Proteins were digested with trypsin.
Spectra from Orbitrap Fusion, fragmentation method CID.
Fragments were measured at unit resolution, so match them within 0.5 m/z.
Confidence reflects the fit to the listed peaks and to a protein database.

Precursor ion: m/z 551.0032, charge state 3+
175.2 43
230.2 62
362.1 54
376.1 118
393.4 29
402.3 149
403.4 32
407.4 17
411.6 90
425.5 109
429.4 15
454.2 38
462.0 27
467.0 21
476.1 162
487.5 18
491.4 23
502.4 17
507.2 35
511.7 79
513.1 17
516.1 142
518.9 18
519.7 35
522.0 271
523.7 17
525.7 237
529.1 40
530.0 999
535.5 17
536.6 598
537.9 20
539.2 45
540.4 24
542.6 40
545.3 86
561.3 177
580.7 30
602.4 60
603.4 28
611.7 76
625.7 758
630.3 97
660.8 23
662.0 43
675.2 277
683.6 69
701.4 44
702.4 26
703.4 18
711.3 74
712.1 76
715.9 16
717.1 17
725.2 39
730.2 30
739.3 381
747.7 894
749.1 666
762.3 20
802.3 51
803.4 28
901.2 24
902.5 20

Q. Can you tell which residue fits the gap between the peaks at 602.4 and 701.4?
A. The two peaks differ by 99.0; this matches valine (V), residue mass 99.1.

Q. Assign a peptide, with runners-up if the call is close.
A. [TMT6plex]-YK[TMT6plex]VTVAEVQR
Conf.: 0.99

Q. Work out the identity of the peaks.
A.
m/z 175.2: y1
m/z 376.1: b2 2+
m/z 402.3: y3
m/z 403.4: y3 iso1
m/z 425.5: b3 2+
m/z 476.1: b4 2+
m/z 525.7: b5 2+
m/z 545.3: prec-H2O 3+
m/z 561.3: b6 2+
m/z 602.4: y5
m/z 603.4: y5 iso1
m/z 625.7: b7 2+
m/z 630.3: y9 2+
m/z 675.2: b8 2+
m/z 701.4: y6
m/z 702.4: y6 iso1
m/z 739.3: b9 2+

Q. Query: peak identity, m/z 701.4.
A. At m/z 701.4: y6, corresponding to the last 6 residues (VAEVQR), charge 1+.